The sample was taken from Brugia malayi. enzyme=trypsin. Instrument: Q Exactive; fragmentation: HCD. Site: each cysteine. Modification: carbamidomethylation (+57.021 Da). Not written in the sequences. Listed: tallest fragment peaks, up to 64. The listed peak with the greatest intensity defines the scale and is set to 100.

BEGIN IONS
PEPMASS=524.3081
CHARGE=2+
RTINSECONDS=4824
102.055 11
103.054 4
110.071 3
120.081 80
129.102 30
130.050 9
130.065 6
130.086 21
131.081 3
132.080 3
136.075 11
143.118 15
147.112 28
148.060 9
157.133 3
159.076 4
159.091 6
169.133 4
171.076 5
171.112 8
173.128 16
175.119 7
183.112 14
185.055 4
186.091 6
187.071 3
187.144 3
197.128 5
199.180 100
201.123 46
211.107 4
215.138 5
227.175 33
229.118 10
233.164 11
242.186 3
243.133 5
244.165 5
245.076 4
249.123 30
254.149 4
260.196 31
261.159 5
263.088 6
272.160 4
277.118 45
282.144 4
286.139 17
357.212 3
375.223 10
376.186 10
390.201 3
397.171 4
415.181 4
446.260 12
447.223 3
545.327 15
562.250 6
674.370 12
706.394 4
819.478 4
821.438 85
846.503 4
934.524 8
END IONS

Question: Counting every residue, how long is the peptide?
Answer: It has 9 residues.

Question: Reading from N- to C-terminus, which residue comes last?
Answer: Lysine (K)

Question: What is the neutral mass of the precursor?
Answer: 1046.602 Da; that is (m/z − 1.00728) times 2.

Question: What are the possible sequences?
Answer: IIFEVADLK
Confidence: 0.99
Not ruled out: none close

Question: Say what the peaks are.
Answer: 102.06 immonium E, 120.08 immonium F, 129.10 y1-H2O, 130.09 y1-NH3, 143.12 int(VA-CO), 147.11 y1, 159.08 int(AD-CO), 171.11 int(VA), 187.07 int(AD), 199.18 a2, 201.12 int(EV-CO), 211.11 int(EV-H2O), 227.18 b2, 229.12 int(EV), 233.16 int(IF-CO), 242.19 y2-H2O, 249.12 int(FE-CO), 260.20 y2, 261.16 int(IF), 277.12 int(FE), 286.14 int(VAD), 357.21 y3-H2O, 375.22 y3, 376.19 int(FEV), 390.20 int(IFE), 415.18 int(EVAD), 446.26 y4, 447.22 int(FEVA), 545.33 y5, 674.37 y6, 821.44 y7, 934.52 y8

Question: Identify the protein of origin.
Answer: Dynein heavy chain, cytoplasmic (Bma-dhc-1, A0A1P6C721), residues 2291 to 2299.

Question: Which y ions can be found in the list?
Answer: y1, y2, y3, y4, y5, y6, y7 and y8.

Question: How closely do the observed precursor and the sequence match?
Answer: Error in ppm: +0.4 (calculated m/z 524.3079).